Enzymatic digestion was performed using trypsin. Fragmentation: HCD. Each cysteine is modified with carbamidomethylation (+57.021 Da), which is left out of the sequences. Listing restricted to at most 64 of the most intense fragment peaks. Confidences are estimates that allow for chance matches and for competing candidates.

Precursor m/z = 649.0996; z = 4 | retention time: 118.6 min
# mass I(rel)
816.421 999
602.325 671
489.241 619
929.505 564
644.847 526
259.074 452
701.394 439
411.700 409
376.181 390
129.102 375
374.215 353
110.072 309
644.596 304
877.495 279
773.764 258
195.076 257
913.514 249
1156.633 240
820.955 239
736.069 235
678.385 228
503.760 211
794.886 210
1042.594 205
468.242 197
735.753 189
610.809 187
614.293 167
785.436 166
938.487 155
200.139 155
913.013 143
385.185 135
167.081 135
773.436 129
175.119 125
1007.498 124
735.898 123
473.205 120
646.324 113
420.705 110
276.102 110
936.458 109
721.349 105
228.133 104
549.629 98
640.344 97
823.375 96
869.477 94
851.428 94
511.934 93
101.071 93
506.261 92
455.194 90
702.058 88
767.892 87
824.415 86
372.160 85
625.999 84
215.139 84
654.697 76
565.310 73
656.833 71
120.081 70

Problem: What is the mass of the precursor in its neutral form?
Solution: It comes to 2592.369 Da, via (m/z − 1.00728) × 4.

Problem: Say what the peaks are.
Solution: y7 at 816.421, y5 at 602.325, y4 at 489.241, y8 at 929.505, p-NH3++++ at 644.847, b2-NH3 at 259.074, y6 at 701.394, b8-H2O++ at 411.700, b7-H2O++ at 376.181, y3 at 374.215, imm. H at 110.072, p-H2O++++ at 644.596, y16++ at 877.495, y22+++ iso1 at 773.764, y17++ iso1 at 913.514, y10 at 1156.633, y15++ at 820.955, y12++ at 678.385, b10-H2O++ at 503.760, y9 at 1042.594, b9-H2O++ at 468.242, b12-H2O++ at 610.809, b6-H2O at 614.293, y14++ at 785.436, b18-NH3++ at 938.487, int. AK at 200.139, y17++ at 913.013, b7++ at 385.185, y22+++ at 773.436, y1 at 175.119, b10-NH3 at 1007.498, y13++ at 735.898, b4-NH3 at 473.205, b13-H2O++ at 646.324, b8++ at 420.705, b2 at 276.102, b9-NH3 at 936.458, int. NL at 228.133, b8-NH3 at 823.375, a1 at 101.071, y20+++ at 702.058, b15-NH3++ at 767.892, b3-NH3 at 372.160, int. LT at 215.139, y18+++ at 654.697

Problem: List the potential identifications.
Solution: QM[+15.9949]LTAAHALAVDAKNLLDVIDQAR
P(correct): 0.99

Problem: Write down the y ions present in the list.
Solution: y1, y3, y4, y5, y6, y7, y8, y9, y10, y12, y13, y14, y15, y16, y17, y18, y20 and y22.